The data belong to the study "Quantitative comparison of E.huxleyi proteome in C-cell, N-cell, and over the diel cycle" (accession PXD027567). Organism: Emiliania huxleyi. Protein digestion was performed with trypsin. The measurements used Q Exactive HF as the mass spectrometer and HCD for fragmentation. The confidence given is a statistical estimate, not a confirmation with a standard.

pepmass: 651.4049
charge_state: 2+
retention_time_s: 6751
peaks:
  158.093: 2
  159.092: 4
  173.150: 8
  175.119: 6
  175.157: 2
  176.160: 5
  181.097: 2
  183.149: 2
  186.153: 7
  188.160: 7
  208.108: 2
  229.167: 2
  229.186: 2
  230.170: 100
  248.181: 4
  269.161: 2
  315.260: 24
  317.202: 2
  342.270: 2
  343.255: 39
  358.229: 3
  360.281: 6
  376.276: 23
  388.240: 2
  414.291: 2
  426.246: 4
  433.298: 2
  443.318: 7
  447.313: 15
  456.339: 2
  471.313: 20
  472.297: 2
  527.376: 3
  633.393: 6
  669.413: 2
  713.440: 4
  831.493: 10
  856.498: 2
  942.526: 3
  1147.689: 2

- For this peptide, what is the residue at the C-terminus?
  Lysine [K].

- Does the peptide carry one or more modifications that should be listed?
  Yes. Mods: a TMT 6/10/11-plex tag on the N-terminus and a TMT 6/10/11-plex tag on K7.

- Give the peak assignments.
  376.276 is y1 +K[TMT6plex], 447.313 is y2 +A, 633.393 is y3 +W, 831.493 is y5 +PT, 343.255 is b1 +[TMT6plex]-L, 471.313 is b2 +Q, 669.413 is b4 +PT, 942.526 is y6-NH3, 315.260 is a1, 443.318 is a2, 159.092 is imm. W, 230.170 is tag ion

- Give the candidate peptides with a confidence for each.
    [TMT6plex]-LQPTWAK[TMT6plex] 98%